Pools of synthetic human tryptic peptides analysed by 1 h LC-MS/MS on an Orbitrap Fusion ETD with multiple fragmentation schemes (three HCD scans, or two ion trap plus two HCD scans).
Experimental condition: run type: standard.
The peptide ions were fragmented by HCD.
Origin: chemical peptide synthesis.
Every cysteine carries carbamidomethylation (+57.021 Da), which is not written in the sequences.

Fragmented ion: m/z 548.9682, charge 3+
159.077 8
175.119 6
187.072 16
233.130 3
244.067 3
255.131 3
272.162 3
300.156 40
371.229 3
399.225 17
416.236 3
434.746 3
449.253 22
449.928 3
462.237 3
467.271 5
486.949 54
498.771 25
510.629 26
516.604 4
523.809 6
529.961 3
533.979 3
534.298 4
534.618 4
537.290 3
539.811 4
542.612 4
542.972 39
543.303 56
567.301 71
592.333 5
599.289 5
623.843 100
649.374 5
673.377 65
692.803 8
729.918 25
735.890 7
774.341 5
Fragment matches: 175.119 = y1; 462.237 = y4; 599.289 = y5; 434.746 = y7++; 498.771 = y8++; 567.301 = y9++; 623.843 = y10++; 673.377 = y11++; 449.253 = y11+++; 729.918 = y12++; 486.949 = y12+++; 510.629 = y13+++; 187.072 = b2; 300.156 = b3; 399.225 = b4; 649.374 = b6; 467.271 = b8++; 523.809 = b9++; 592.333 = b10++; 735.890 = b13++; 159.077 = a2; 272.162 = a3; 371.229 = a4; 542.972 = precursor-H2O+++; 543.303 = precursor-H2O+++ isotope
Call: DALVLHQRIHTGER
Est. probability: 0.99
Formula: C70H117N25O21
Matched intensity: 91%
Bonds covered: 11 of 13
Observed mass: 1643.883 Da